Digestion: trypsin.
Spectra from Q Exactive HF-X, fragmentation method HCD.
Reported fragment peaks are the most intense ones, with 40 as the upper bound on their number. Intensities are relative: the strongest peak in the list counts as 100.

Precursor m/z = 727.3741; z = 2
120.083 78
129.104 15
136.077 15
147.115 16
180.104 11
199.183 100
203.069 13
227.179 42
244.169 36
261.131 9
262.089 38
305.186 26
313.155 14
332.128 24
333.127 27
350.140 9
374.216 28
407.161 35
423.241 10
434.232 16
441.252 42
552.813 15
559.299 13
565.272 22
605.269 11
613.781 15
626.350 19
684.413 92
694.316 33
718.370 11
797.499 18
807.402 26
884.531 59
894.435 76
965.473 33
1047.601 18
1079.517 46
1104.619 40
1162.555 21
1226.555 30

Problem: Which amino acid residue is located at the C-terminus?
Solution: Lysine, written K.

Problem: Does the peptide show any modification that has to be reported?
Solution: No, there is none to report.

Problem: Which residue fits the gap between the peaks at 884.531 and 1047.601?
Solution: The spacing of 163.070 matches tyrosine (Y), whose residue mass is 163.063.

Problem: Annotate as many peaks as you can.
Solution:
147.115,y1
244.169,y2
684.413,y6
797.499,y7
884.531,y8
1047.601,y9
1104.619,y10
552.813,y10++
626.350,y11++
203.069,b2
350.140,b3
407.161,b4
129.104,y1-H2O
332.128,b3-H2O
718.370,parent-H2O++
313.155,int(PNT)
441.252,int(PNTK)
120.083,imm. F
136.077,imm. Y

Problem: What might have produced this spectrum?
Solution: DSFGYSLPNTKPK, 90%

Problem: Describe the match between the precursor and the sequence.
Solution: Against the calculated m/z of 727.3697, the error is +6.0 ppm.

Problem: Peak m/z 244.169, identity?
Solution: m/z 244.169 is identified as y2, representing the last 2 residues (PK), charge 1+.